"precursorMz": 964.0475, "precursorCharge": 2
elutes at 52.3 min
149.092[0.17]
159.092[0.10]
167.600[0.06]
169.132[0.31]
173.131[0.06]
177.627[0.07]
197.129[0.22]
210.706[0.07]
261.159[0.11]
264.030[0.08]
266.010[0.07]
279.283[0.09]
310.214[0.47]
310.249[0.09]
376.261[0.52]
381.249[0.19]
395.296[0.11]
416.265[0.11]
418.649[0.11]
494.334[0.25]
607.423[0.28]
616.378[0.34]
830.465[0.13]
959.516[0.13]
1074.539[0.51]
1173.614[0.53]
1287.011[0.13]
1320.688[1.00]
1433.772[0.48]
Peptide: LAPVIIFVDEVDSLLGAR (prob. 99%)
Mods: none; Theoretical neutral mass: 1926.0826 Da; Share of listed intensity explained: 74%; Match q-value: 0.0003; Neutral mass: 1926.080 Da; Order not shown by the fragments: L1-V4, V11-D12, S13-L14, L15-R18
Peak assignments: 1320.688 -> y12, 1173.614 -> y11, 1074.539 -> y10, 1433.772 -> y13, 310.214 -> internal PVI, 616.378 -> y6, 169.132 -> internal PV-CO, 607.423 -> b6, 494.334 -> b5, 197.129 -> internal PV, 381.249 -> b4, 830.465 -> y8, 959.516 -> y9, 416.265 -> y4, 261.159 -> internal IF

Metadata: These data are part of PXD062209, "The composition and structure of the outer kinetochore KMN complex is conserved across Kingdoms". The sample under study is from Arabidopsis thaliana. Conditions of this sample: material: cell suspension culture; extract: GSrhino affinity purification, on-bead digest. Protease for the digest: trypsin. Spectra from Q Exactive.